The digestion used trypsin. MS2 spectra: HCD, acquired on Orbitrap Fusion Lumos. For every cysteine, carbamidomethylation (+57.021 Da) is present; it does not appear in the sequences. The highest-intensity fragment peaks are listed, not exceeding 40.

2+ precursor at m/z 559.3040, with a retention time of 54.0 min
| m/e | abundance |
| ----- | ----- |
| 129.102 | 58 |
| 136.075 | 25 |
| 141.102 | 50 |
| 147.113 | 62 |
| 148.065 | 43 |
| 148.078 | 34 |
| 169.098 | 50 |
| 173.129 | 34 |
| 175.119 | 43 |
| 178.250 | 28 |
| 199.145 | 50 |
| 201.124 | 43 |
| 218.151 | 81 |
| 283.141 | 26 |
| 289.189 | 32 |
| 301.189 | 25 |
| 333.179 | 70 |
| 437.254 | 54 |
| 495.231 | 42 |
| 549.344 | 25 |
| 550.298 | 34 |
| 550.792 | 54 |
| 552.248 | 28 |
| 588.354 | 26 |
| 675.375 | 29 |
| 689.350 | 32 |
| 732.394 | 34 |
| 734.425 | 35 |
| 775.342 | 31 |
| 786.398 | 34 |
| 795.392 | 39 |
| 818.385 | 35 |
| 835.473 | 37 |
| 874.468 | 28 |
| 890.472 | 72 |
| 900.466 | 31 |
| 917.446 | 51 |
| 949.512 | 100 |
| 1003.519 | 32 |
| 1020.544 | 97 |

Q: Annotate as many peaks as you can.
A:
y1 +K 147.113
y2 +A 218.151
y3 +A 289.189
y5 +FI 549.344
y7 +NA 734.425
y8 +T 835.473
y9 +N 949.512
y10 +A 1020.544
b2 +PA 169.098
b3 +N 283.141
b9 900.466
y1-H2O 129.102
y2-NH3 201.124
y10-NH3 1003.519
b6-NH3 552.248
a2 141.102
parent-H2O(2+) 550.298
parent-NH3(2+) 550.792

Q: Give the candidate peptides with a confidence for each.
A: PANTNAFIAAK
Confidence: 99%

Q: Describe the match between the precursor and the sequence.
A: Calculated m/z 559.3037 implies an error of +0.6 ppm.

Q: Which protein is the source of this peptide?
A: Malate dehydrogenase, cytoplasmic (mdh-1, Q9UAV5), residues 132 to 142.

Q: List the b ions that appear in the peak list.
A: b2, b3 and b9.